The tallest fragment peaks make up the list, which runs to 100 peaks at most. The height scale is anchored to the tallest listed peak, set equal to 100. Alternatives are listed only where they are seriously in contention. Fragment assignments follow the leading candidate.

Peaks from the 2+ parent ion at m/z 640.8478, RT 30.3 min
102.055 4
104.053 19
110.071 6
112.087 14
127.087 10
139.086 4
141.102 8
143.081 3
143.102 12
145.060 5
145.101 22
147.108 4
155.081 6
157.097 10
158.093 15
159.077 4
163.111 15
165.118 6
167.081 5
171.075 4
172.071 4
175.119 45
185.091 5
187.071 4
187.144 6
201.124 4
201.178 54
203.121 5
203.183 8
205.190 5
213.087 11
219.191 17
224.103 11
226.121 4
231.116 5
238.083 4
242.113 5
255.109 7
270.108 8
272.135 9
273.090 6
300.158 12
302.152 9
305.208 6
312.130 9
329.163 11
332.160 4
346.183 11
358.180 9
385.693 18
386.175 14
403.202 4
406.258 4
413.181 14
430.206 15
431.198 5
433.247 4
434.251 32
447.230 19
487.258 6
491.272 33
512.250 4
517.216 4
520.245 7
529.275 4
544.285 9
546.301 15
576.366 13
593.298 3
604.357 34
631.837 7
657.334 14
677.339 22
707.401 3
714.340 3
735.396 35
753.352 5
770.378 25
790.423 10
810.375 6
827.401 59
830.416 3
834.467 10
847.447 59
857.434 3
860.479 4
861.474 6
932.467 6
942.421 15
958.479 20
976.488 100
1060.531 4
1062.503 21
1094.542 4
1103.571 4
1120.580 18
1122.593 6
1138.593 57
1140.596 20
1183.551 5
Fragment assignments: immonium E at 102.055; immonium M at 104.053; immonium R-NH3 at 112.087; y1-NH3 at 158.093; y1 at 175.119; y2-NH3 at 272.135; int(GIM) at 302.152; y3-NH3 at 329.163; y3 at 346.183; a1 at 406.258; y4-NH3 at 430.206; b1 at 434.251; y4 at 447.230; b2 at 491.272; y5-NH3 at 529.275; y5 at 546.301; a3 at 576.366; b3 at 604.357; p-H2O^2+ at 631.837; y6 at 677.339; a4 at 707.401; b4 at 735.396; y7 at 790.423; y8-NH3 at 830.416; b5 at 834.467; y8 at 847.447
Sequence: (+304.21)-EGIMVTGNR (confidence 99%)
Modified residues: an iTRAQ 8-plex tag on the N-terminus | Calculated monoisotopic mass: 1279.6861 Da | Intensity explained: 35% | Bond coverage: 7 of 8 | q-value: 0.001 | Species: Capra hircus

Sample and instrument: The sample was prepared from Capra hircus. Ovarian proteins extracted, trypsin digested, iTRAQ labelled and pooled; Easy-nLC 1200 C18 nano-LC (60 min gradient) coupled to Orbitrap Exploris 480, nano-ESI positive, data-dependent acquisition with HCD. The sample: strain: Anhui white goat; material: ovary; itraq mix: prepubertal and pubertal ovaries. For digestion, trypsin was used.